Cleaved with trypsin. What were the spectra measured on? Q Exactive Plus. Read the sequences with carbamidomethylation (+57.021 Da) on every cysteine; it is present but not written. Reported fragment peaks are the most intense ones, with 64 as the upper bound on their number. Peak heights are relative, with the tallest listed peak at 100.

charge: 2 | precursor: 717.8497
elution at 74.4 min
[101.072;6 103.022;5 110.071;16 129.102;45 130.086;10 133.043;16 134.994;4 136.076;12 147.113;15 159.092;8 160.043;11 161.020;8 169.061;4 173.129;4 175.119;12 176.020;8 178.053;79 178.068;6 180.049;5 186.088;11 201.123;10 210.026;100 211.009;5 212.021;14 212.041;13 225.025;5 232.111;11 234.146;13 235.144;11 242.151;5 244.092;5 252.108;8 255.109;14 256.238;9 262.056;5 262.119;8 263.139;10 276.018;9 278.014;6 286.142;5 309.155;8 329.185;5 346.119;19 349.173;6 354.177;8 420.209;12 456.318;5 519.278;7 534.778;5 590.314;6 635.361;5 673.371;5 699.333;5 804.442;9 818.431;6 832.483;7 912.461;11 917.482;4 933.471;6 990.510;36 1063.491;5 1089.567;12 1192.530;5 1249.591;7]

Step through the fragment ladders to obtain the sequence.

Given a precursor m/z of 717.8497 and a charge of 2+, the neutral mass equals 1433.685 Da.

y series, C-terminal residue first, counted from water plus a proton (19.018):
y1 147.113: +128.095 = K
y2 234.146: +87.033 = S
y3 349.173: +115.027 = D
y4 420.209: +71.036 = A
y5 519.278: +99.069 = V
y6 590.314: +71.036 = A
y8 804.442: +214.128 = possibly L/I + T (order not shown)
y9 933.471: +129.029 = E
y10 990.510: +57.039 = G
y11 1089.567: +99.057 = V
y12 1249.591: +160.024 = C(+57.02)
End of the y ladder to MH+: 185.10 = possibly G + K (order not shown)

In the b series, reading runs from the N-terminus and begins at a proton (1.007):
b2 186.088: +185.081 = possibly A + N, or G + Q (order not shown)
b3 346.119: +160.031 = C(+57.02)

Together the steps give (185.081 Da)CVGE(214.128 Da)AVADSK, with each open stretch written as its mass.

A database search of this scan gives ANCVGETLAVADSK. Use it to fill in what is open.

185.081 Da is AN, whose residues add up to 185.080.
214.128 Da is TL, whose residues add up to 214.132.
Calculated mass 1433.682 Da; observed 1433.685 Da.

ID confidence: 99%
Ion assignments: 129.102: y(1)-H2O, 130.086: y(1)-NH3, 133.043: immonium C(cam), 147.113: y(1), 169.061: b(2)-NH3, 186.088: b(2), 234.146: y(2), 242.151: internal-AVA, 286.142: internal-VGE, 346.119: b(3), 349.173: y(3), 420.209: y(4), 519.278: y(5), 590.314: y(6), 804.442: y(8), 933.471: y(9), 990.510: y(10), 1089.567: y(11), 1249.591: y(12)